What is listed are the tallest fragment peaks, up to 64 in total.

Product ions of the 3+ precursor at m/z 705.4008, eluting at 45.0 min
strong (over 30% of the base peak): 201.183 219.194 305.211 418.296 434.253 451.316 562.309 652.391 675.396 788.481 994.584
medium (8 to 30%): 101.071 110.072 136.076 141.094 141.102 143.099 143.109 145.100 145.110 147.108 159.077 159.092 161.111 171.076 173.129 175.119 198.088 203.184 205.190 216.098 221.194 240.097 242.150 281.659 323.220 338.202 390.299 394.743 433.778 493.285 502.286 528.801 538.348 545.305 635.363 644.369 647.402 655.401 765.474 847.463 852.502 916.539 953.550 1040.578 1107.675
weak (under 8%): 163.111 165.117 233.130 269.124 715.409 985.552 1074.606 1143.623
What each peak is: [(451.316, "y1"), (538.348, "y2"), (652.391, "y3"), (765.474, "y4"), (852.502, "y5"), (953.550, "y6"), (1040.578, "y7"), (434.253, "b1"), (562.309, "b2"), (675.396, "b3"), (788.481, "b4"), (916.539, "b5"), (1074.606, "b7"), (635.363, "y3-NH3"), (985.552, "b6-H2O"), (1143.623, "b8-H2O"), (647.402, "a3"), (101.071, "immonium Q"), (305.211, "cleaved tag")]
Sequences that fit:
1. (itraq8)-EQLIQSASTSLNSK(itraq8) 99%
Calculated mass: 2113.1840 Da
Matched intensity: 43%
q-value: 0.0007
Source protein: Uncharacterized protein (PCOR1329_LOCUS25815, A0ABN9S3Q2)
Protein positions: 16-29
Neutral mass: 2113.181 Da

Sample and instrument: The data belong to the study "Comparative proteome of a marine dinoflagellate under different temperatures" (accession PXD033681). This sample is of Prorocentrum donghaiense origin. Trizol protein extraction, reduction/alkylation, trypsin digestion, C18 desalting, iTRAQ 8-plex labelling, high-pH reversed-phase fractionation, nano-LC-MS/MS on a Q Exactive. Sample conditions: material: cells; medium: K medium in filtered seawater (30 psu); itraq mix: 19, 22, 25 and 28 °C, two biological replicates each. Protease used: trypsin. Run on Q Exactive, fragmented with HCD.